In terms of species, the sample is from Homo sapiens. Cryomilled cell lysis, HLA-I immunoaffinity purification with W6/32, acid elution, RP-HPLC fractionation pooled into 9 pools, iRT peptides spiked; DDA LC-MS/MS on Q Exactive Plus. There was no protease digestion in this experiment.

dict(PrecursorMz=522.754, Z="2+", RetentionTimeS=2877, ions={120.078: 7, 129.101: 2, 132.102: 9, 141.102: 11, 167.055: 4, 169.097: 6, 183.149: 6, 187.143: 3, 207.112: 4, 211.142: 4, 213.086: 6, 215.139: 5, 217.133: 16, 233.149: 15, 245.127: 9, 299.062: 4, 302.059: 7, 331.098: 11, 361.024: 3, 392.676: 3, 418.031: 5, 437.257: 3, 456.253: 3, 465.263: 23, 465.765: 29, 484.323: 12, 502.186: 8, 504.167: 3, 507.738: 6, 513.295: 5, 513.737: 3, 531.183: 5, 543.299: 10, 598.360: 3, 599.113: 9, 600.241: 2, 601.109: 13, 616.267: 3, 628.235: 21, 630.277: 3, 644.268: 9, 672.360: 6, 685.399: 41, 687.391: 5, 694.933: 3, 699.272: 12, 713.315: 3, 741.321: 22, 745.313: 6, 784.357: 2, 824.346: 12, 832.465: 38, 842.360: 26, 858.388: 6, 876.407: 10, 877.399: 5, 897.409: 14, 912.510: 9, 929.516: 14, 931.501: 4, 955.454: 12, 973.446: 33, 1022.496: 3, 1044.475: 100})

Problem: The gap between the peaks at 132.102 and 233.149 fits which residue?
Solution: Spacing 101.047 -> threonine (T), residue mass 101.048.

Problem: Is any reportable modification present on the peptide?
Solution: No, nothing to report.

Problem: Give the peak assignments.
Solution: 233.149 y2, 699.272 b6, 955.454 y8-18, 141.102 a2, 876.407 y7, 132.102 y1, 169.097 b2, 215.139 y2-18

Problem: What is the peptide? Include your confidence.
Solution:
1) APDYDHLTL	confident

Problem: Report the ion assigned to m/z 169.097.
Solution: The peak at m/z 169.097 is assigned to b2, which represents the first 2 residues (AP), charge 1+.

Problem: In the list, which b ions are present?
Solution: b2 and b6.

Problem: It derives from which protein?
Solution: Serine/threonine-protein kinase mTOR (MTOR, P42345), residues 2272 to 2280.